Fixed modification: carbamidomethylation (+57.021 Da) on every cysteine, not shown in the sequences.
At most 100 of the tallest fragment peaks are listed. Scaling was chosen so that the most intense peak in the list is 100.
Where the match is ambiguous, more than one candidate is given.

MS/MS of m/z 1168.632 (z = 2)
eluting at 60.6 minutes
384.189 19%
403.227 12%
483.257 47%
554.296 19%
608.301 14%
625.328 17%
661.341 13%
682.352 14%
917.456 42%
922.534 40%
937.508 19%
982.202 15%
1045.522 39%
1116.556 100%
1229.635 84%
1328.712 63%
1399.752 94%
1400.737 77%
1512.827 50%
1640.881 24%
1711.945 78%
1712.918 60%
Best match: AAPTANVAQIAVLAQGQAANGLMR
Probability: 0.90
Formula: C99H170N32O31S; Matched intensity: 77%; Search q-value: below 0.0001; From protein: Parvulin-like PPIase (CCNA_01971, A0A0H3C975); Position in protein: 584-607; Organism: Caulobacter vibrioides; Neutral mass: 2335.249 Da
Fragment annotation: 384.19 internal PTAN | 483.26 internal PTANV | 554.30 internal PTANVA | 608.30 b7-NH3 | 625.33 b7 | 661.34 y6 | 917.46 y9 | 937.51 b10 | 1045.52 y10 | 1116.56 y11 | 1229.64 y12 | 1328.71 y13 | 1399.75 y14 | 1512.83 y15 | 1640.88 y16 | 1711.95 y17

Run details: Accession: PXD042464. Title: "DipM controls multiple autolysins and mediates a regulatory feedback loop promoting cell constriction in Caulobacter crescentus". This sample is of Caulobacter vibrioides origin. Experimental condition: strain: NA1000 derivative; material: cells; extract: anti-FLAG co-immunoprecipitation after formaldehyde crosslinking. The peptides result from digestion with trypsin. The spectra come from Q Exactive Plus, and fragmentation was by HCD.